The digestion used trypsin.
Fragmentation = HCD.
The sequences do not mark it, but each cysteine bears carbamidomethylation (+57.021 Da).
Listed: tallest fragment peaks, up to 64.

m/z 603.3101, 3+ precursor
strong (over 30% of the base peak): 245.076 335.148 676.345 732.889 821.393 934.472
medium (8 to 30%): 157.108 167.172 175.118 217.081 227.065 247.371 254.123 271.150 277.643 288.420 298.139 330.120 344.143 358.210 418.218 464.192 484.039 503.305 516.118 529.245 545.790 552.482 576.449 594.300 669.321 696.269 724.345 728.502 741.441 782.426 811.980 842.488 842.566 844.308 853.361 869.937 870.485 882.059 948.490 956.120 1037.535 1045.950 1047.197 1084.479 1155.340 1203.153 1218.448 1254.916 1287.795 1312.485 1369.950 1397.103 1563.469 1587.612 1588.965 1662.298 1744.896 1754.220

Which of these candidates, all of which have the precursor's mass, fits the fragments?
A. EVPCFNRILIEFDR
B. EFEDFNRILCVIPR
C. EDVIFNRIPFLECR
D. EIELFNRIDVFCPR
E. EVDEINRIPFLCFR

EDVIFNRIPFLECR, listed as C. Looking at matched b and y ions, we get 1 for A, 1 for B, 12 for C, 1 for D and 3 for E.

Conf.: 0.99
Peak annotations:
157.108  y1-H2O
175.118  y1
217.081  a2
227.065  b2-H2O
245.076  b2
271.150  internal NR
335.148  y2
344.143  b3
358.210  internal IPF
418.218  internal FNR
464.192  y3
545.790  y8++
594.300  y9-NH3++
676.345  y10++
724.345  y5
732.889  y11++
782.426  y12++
821.393  y6
934.472  y7